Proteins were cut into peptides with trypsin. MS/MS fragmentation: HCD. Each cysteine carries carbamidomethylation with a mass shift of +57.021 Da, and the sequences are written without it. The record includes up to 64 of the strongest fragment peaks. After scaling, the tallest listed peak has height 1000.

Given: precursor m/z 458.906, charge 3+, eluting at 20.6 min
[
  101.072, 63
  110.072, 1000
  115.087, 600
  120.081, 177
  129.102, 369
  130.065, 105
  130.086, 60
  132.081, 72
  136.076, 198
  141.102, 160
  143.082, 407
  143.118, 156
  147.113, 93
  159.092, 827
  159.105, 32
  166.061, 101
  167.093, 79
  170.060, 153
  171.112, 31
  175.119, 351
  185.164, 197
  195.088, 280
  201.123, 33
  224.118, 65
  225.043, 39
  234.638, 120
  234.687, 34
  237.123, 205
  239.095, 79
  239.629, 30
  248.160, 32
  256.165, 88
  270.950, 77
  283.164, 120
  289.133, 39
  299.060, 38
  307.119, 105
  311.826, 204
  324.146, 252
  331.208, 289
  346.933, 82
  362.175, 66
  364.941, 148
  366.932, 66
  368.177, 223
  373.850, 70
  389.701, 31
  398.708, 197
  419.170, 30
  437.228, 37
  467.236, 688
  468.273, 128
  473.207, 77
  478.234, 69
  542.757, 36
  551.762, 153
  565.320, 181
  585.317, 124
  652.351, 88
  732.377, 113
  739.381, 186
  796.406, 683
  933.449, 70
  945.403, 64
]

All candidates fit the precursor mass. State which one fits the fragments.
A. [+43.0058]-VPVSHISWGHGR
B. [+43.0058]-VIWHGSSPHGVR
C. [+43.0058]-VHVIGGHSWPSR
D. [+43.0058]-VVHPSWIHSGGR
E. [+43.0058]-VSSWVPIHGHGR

Option: B; peptide: [+43.0058]-VIWHGSSPHGVR.

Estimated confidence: confident
Peak identities: 175.119 [y1]; 331.208 [y3]; 468.273 [y4]; 234.638 [y4^2+]; 565.320 [y5]; 283.164 [y5^2+]; 652.351 [y6]; 739.381 [y7]; 796.406 [y8]; 398.708 [y8^2+]; 467.236 [y9^2+]; 311.826 [y9^3+]; 373.850 [y10^3+]; 143.082 [b1]; 256.165 [b2]; 389.701 [y8-H2O^2+]; 551.762 [y10-NH3^2+]; 115.087 [a1]; 167.093 [int(HG-CO)]; 195.088 [int(HG)]; 324.146 [int(WH)]; 437.228 [int(IWH)]; 110.072 [Imm-H]; 159.092 [Imm-W]